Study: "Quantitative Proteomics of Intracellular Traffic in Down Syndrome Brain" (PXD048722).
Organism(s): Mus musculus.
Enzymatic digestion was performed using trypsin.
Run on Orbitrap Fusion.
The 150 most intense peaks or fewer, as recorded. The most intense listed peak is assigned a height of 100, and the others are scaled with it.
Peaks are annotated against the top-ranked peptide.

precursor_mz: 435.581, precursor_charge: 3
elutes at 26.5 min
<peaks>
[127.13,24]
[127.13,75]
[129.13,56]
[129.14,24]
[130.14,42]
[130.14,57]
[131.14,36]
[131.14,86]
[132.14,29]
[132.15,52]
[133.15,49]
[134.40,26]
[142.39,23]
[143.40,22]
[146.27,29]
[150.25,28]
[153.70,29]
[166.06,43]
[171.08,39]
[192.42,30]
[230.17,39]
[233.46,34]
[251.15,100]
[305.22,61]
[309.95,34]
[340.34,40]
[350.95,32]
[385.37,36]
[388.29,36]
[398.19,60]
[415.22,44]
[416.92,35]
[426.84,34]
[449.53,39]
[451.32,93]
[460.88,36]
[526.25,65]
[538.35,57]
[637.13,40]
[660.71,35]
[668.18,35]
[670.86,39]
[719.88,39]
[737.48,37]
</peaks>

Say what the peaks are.
m/z 251.15: b2
m/z 451.32: y1
m/z 131.14: reporter
m/z 127.13: reporter
m/z 526.25: b4
m/z 305.22: cleaved tag
m/z 398.19: b3
m/z 538.35: y2
m/z 130.14: reporter
m/z 129.13: reporter
m/z 132.15: reporter
m/z 133.15: reporter
m/z 130.14: reporter
m/z 131.14: reporter
m/z 132.14: reporter
m/z 129.14: reporter
m/z 127.13: reporter

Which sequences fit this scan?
{"LHM[Oxidation]QLQSK[TMTpro]": 0.99}

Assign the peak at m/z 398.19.
The ion observed at m/z 398.19 is b3. It represents the first 3 residues (LHM), charge 1+.

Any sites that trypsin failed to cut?
No missed cleavages.

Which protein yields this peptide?
Beta-soluble NSF attachment protein (Napb, P28663), residues 71 to 78.

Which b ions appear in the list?
b2, b3 and b4.